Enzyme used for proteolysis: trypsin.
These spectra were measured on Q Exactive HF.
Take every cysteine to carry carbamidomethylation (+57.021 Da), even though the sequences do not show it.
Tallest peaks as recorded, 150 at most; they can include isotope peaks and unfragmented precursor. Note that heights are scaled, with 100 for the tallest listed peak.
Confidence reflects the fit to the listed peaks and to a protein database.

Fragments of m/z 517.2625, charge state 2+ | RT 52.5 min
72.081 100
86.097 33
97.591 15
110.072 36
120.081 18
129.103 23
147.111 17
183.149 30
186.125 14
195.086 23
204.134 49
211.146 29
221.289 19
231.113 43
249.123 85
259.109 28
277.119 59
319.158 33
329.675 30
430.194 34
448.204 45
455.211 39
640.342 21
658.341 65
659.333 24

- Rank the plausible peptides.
  EFVPIEDGK [0.99]

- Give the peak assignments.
  72.081 -> immonium V | 86.097 -> immonium L/I | 120.081 -> immonium F | 129.103 -> y_1-H2O | 147.111 -> y_1 | 183.149 -> internal-PI-CO | 186.125 -> y_2-H2O | 204.134 -> y_2 | 211.146 -> internal-PI | 249.123 -> a_2 | 259.109 -> b_2-H2O | 277.119 -> b_2 | 319.158 -> y_3 | 329.675 -> y_6++ | 430.194 -> y_4-H2O | 448.204 -> y_4 | 455.211 -> internal-PIED | 658.341 -> y_6

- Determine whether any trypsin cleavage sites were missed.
  None.

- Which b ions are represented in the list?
  b2.